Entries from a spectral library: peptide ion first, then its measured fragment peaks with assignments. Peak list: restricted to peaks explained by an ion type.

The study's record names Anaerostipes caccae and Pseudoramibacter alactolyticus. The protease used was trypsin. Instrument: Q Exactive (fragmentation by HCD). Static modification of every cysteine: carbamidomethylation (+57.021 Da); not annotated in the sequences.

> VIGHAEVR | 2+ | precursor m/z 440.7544
(72.081 : 355) = V immonium
(86.097 : 999) = L/I immonium
(102.055 : 64) = E immonium
(110.071 : 177) = H immonium
(175.120 : 145) = y1
(185.166 : 511) = a2
(195.089 : 105) = GH internal
(213.160 : 117) = b2
(274.187 : 122) = y2
(306.168 : 262) = y5²⁺
(334.678 : 306) = y6²⁺
(391.220 : 140) = y7²⁺
(474.266 : 206) = y4
(611.322 : 91) = y5
(668.348 : 627) = y6
ID confidence: 0.99

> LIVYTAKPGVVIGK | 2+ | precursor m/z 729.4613
(129.102 : 642) = y1-H2O
(130.087 : 153) = y1-NH3
(136.076 : 224) = Y immonium
(143.118 : 134) = IG-CO internal
(147.113 : 230) = y1
(155.082 : 95) = PG internal
(171.113 : 117) = IG internal
(185.165 : 186) = IV-CO internal
(186.123 : 102) = y2-H2O
(199.180 : 781) = a2
(200.139 : 157) = AK internal
(204.134 : 380) = y2
(213.160 : 107) = IV internal
(227.175 : 999) = b2
(235.144 : 152) = VY-CO internal
(254.150 : 109) = PGV internal
(263.139 : 118) = VY internal
(317.218 : 243) = y3
(326.243 : 362) = b3
(353.217 : 159) = PGVV internal
(364.185 : 91) = VYT internal
(416.285 : 97) = y4
(466.299 : 101) = PGVVI internal
(523.323 : 62) = PGVVIG internal
(566.841 : 272) = y11²⁺
(616.376 : 369) = y12²⁺
(669.428 : 696) = y7
(672.915 : 104) = y13²⁺
(797.515 : 160) = y8
(868.555 : 172) = y9
(969.619 : 353) = y10
(1132.668 : 498) = y11
(1141.700 : 80) = b11
(1231.737 : 391) = y12
(1254.771 : 71) = b12
ID confidence: 0.99

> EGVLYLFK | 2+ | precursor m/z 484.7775
(72.081 : 478) = V immonium
(84.045 : 128) = E-H2O immonium
(84.081 : 117) = K-NH3 immonium
(86.097 : 999) = L/I immonium
(102.055 : 75) = a1
(120.081 : 199) = F immonium
(129.102 : 259) = y1-H2O
(130.086 : 89) = y1-NH3
(136.076 : 111) = Y immonium
(147.112 : 235) = y1
(169.060 : 65) = b2-H2O
(187.071 : 101) = b2
(277.154 : 123) = y2-NH3
(294.180 : 284) = y2
(381.211 : 53) = b4-H2O
(390.234 : 68) = y3-NH3
(407.264 : 122) = y3
(570.330 : 248) = y4
(683.407 : 129) = y5
ID confidence: 0.99

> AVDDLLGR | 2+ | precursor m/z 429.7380
(72.081 : 725) = V immonium
(86.097 : 439) = L/I immonium
(88.040 : 30) = D immonium
(112.087 : 23) = R-NH3 immonium
(143.118 : 999) = a2
(158.092 : 30) = y1-NH3
(171.113 : 228) = b2
(175.119 : 88) = y1
(187.107 : 25) = VD-CO internal
(201.123 : 23) = DL-CO internal
(215.101 : 16) = VD internal
(229.118 : 24) = DL internal
(232.140 : 91) = y2
(286.140 : 29) = b3
(328.199 : 18) = y3-NH3
(344.144 : 87) = DDL internal
(345.223 : 102) = y3
(401.167 : 33) = b4
(458.309 : 173) = y4
(573.337 : 139) = y5
(688.362 : 524) = y6
ID confidence: 0.99

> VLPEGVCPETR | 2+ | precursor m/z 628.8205
(102.055 : 582) = E immonium
(133.044 : 173) = C(cam) immonium
(158.094 : 151) = y1-NH3
(175.119 : 462) = y1
(185.164 : 609) = a2
(213.160 : 297) = b2
(276.167 : 240) = y2
(284.124 : 204) = PEG internal
(502.258 : 332) = y4
(522.743 : 999) = y9²⁺
(662.288 : 488) = y5
(818.387 : 709) = y7
(947.417 : 456) = y8
(1044.483 : 675) = y9
ID confidence: 0.99

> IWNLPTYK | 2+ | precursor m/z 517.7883
(74.061 : 26) = T immonium
(84.081 : 171) = K-NH3 immonium
(86.097 : 999) = L/I immonium
(87.056 : 45) = N immonium
(101.108 : 14) = K immonium
(129.102 : 131) = y1-H2O
(130.086 : 37) = y1-NH3
(136.076 : 97) = Y immonium
(147.113 : 63) = y1
(159.092 : 227) = W immonium
(171.113 : 20) = PT-CO internal
(181.098 : 15) = PT-H2O internal
(199.108 : 34) = PT internal
(200.139 : 52) = NL-CO internal
(228.134 : 33) = NL internal
(272.176 : 185) = a2
(292.165 : 17) = y2-H2O
(300.171 : 103) = b2
(301.131 : 63) = WN internal
(310.176 : 99) = y2
(325.185 : 16) = NLP internal
(344.161 : 39) = PTY-H2O internal
(362.171 : 34) = PTY internal
(411.222 : 35) = y3
(414.213 : 61) = b3
(452.731 : 28) = y7-NH3²⁺
(490.265 : 54) = y4-H2O
(508.277 : 455) = y4
(603.355 : 14) = y5-H2O
(621.364 : 89) = y5
(718.372 : 42) = y6-NH3
(735.403 : 224) = y6
(904.455 : 21) = y7-NH3
(921.482 : 151) = y7
ID confidence: 0.99